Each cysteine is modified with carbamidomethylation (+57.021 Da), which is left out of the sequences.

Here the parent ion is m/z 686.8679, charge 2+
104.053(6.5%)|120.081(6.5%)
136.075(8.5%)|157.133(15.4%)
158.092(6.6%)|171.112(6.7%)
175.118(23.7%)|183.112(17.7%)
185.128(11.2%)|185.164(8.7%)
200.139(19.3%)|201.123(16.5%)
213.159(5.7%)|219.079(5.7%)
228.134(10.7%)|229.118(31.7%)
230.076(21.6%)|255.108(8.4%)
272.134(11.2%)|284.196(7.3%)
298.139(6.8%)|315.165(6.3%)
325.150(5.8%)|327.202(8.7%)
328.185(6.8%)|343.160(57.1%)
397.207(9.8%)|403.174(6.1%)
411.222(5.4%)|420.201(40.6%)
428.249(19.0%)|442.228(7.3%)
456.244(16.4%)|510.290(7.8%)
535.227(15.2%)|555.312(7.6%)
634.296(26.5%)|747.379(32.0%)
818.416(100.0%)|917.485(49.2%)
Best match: LDNLVAIVDMNR (confidence 0.99)
Modifications: none | Monoisotopic mass: 1371.7180 Da | Mass error: +2.3 ppm | Protein match: Transketolase (bma-tkt-1, A0A0K0IYT1)
Explained peaks: immonium M at 104.053 | int(AI-CO) at 157.133 | y1-NH3 at 158.092 | int(VA) at 171.112 | y1 at 175.118 | int(AI) at 185.128 | int(LV-CO) at 185.164 | int(NL-CO) at 200.139 | a2 at 201.123 | int(LV) at 213.159 | int(NL) at 228.134 | b2 at 229.118 | int(DN) at 230.076 | y2-NH3 at 272.134 | int(LVA) at 284.196 | a3 at 315.165 | b3-H2O at 325.150 | int(NLV) at 327.202 | int(IVD) at 328.185 | b3 at 343.160 | y3-NH3 at 403.174 | y3 at 420.201 | a4 at 428.249 | int(DNLV) at 442.228 | b4 at 456.244 | y4 at 535.227 | b5 at 555.312 | y5 at 634.296 | y6 at 747.379 | y7 at 818.416 | y8 at 917.485

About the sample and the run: The sample was obtained from Brugia malayi. The study maps N-linked glycosylation sites across the proteome of the filarial parasite Brugia malayi at three host stages: adult female worms, adult male worms and microfilariae. Tryptic peptides were deglycosylated with PNGase F in 18O water, either without enrichment (total) or after Fbs1-GYR enrichment of N-glycopeptides. Each stage sample was a pooled lysate analysed in technical triplicate. Protease used: trypsin. The fragmentation method was HCD, and the measurements were made on Q Exactive.